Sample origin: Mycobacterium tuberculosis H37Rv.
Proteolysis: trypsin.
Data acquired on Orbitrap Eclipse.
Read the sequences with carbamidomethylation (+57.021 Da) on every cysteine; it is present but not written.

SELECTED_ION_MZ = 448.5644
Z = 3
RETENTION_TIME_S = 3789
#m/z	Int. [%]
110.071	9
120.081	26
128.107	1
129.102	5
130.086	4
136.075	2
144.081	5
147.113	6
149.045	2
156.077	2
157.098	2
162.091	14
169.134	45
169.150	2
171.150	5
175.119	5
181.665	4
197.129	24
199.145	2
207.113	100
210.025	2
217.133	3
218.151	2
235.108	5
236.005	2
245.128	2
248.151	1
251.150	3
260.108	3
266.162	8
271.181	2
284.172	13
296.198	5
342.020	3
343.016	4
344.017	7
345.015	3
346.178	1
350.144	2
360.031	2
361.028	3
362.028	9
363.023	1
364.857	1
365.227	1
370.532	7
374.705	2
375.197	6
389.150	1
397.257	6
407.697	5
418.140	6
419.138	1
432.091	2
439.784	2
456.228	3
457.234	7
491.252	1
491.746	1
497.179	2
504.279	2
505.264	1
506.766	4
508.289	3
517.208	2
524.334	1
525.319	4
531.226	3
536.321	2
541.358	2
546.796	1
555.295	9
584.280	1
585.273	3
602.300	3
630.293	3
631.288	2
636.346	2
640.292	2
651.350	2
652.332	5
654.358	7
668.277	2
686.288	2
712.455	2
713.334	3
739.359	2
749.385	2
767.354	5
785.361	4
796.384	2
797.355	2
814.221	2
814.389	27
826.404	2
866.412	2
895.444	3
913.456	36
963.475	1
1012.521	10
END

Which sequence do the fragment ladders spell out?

Neutral precursor mass: 1342.671 Da, from m/z 448.5644 at charge 3+.

y series, read from the C-terminus, beginning at water plus a proton (19.018):
y1 147.113: +128.095 = K
y2 284.172: +137.059 = H
y3 397.257: +113.085 = L/I
y4 525.319: +128.062 = Q
y5 654.358: +129.039 = E
y6 814.389: +160.031 = C(+57.02)
y7 913.456: +99.067 = V
y8 1012.521: +99.065 = V
Beyond the last y ion, up to the whole peptide (MH+): 331.16 = an unread stretch

These singly charged ions give only part of the sequence: <gap 331.16>VVCEQLHK. I and L are not distinguished.

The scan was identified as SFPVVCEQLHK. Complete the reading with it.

The gap of 331.16 is SFP, calculated 331.153.
The peptide's calculated mass is 1342.670 Da.

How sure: 99%
What each peak is: 147.113 y1, 284.172 y2, 397.257 y3, 525.319 y4, 654.358 y5, 814.389 y6, 407.697 y6^2+, 913.456 y7, 457.234 y7^2+, 1012.521 y8, 506.766 y8^2+, 555.295 y9^2+, 370.532 y9^3+, 235.108 b2, 129.102 y1-18, 130.086 y1-17, 266.162 y2-18, 508.289 y4-17, 636.346 y5-18, 796.384 y6-18, 797.355 y6-17, 895.444 y7-18, 207.113 a2, 169.134 internal PV-28, 171.150 internal VV-28, 197.129 internal PV, 199.145 internal VV, 217.133 internal FP-28, 245.128 internal FP, 251.150 internal LH, 260.108 internal VC, 296.198 internal PVV, 389.150 internal VCE, 418.140 internal CEQ, 456.228 internal PVVC, 517.208 internal VCEQ, 531.226 internal CEQL, 585.273 internal PVVCE, 713.334 internal PVVCEQ, 110.071 immonium H, 120.081 immonium F